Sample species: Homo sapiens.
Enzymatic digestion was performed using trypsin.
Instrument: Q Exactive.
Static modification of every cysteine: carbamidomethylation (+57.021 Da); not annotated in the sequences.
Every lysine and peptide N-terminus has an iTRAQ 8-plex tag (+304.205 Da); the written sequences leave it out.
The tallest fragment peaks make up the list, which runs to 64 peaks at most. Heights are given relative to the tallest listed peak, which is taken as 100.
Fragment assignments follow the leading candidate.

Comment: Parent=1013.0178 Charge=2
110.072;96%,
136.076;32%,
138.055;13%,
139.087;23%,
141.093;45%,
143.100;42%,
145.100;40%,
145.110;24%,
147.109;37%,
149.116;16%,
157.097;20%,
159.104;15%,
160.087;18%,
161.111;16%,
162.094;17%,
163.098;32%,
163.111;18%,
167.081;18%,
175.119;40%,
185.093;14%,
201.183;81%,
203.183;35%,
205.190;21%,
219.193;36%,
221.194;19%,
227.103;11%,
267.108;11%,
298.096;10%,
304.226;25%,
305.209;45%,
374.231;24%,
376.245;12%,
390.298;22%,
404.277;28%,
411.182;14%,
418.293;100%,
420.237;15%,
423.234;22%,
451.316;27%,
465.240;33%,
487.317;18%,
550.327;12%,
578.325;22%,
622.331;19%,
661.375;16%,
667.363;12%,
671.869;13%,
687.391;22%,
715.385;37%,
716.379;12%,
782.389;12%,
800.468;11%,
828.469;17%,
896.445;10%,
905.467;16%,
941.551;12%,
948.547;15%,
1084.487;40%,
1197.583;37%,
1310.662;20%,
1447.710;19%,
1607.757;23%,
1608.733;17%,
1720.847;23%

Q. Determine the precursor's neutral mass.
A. Take the m/z, subtract 1.00728, multiply what remains by 2, and you get 2024.021 Da.

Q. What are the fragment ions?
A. immonium H = 110.072, y1 = 175.119, a1 = 390.298, int CHL = 411.182, b1 = 418.293, y3 = 423.234, a2 = 550.327, b2 = 578.325, b8(2+) = 622.331, b9(2+) = 671.869, a3 = 687.391, b3 = 715.385, y6 = 782.389, b4 = 828.469, y7 = 896.445, b5 = 941.551, y9 = 1084.487, y10 = 1197.583, y11 = 1310.662, y12 = 1447.710, y13 = 1607.757

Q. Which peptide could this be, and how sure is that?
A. LCHLLGMNVMEFTR
Confidence: secure

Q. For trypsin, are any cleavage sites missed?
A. It has none.

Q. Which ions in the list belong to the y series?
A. y1, y3, y6, y7, y9, y10, y11, y12 and y13.